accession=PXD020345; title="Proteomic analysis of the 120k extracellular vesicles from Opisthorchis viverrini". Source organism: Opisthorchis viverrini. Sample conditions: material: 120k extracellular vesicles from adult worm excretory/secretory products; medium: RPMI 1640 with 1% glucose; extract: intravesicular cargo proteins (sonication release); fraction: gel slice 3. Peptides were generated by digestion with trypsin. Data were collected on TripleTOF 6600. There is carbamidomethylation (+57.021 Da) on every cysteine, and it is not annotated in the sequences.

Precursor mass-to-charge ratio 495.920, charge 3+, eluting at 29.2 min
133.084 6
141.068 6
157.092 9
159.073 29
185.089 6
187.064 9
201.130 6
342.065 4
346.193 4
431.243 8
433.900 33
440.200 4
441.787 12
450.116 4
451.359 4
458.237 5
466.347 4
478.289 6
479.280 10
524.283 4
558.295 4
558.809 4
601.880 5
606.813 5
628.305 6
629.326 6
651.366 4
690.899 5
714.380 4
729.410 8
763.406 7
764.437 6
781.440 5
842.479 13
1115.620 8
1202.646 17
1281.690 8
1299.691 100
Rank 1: DAPSWSLGLQFHK
ID confidence: high
Molecular formula: C69H100N18O19; Calculated monoisotopic mass: 1484.7412 Da; Bond coverage: 6 of 12
Peak assignments: 431.243: y3 | 729.410: y6 | 842.479: y7 | 1115.620: y9 | 558.295: y9++ | 1202.646: y10 | 1299.691: y11 | 433.900: y11+++ | 1281.690: y11-H2O | 159.073: a2 | 628.305: internal PSWSLG